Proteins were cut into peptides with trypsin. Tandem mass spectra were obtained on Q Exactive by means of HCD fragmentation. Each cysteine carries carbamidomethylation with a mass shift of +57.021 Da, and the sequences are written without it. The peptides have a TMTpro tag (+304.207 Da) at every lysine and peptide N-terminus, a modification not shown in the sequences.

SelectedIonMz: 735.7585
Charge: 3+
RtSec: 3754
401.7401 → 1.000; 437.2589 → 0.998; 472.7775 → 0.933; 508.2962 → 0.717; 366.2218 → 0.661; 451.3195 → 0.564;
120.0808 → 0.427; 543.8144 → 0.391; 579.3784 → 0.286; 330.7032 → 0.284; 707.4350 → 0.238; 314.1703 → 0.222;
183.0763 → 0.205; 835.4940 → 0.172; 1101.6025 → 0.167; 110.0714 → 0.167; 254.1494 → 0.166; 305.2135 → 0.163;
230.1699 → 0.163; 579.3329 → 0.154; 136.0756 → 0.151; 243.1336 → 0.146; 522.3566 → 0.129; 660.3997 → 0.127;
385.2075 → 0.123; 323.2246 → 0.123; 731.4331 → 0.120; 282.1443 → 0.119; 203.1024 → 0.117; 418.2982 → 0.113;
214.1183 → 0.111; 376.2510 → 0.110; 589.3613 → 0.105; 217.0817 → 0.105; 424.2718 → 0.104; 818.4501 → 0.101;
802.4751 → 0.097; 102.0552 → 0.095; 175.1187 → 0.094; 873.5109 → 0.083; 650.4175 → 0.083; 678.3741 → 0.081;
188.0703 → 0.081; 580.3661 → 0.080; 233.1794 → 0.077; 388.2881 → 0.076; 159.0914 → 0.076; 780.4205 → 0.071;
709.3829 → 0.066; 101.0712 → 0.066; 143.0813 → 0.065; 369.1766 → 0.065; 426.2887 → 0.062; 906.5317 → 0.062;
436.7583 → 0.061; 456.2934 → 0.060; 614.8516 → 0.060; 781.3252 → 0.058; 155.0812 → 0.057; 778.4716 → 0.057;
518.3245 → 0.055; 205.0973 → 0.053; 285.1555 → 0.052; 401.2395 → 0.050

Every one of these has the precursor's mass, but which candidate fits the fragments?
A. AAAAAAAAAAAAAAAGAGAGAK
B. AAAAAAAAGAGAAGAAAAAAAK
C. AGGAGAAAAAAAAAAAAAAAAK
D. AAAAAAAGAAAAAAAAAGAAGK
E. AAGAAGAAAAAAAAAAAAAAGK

Select A (AAAAAAAAAAAAAAAGAGAGAK). Match counts for b and y ions: 15 for A, 9 for B, 3 for C, 11 for D and 4 for E.

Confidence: 0.99
Ions assigned:
451.3195,y1
579.3784,y3
707.4350,y5
835.4940,y7
305.2135,intact tag
522.3566,y2
660.3997,b5
731.4331,b6
376.2510,b1
589.3613,b4
802.4751,b7
873.5109,b8
650.4175,y4
906.5317,y8
778.4716,y6
518.3245,b3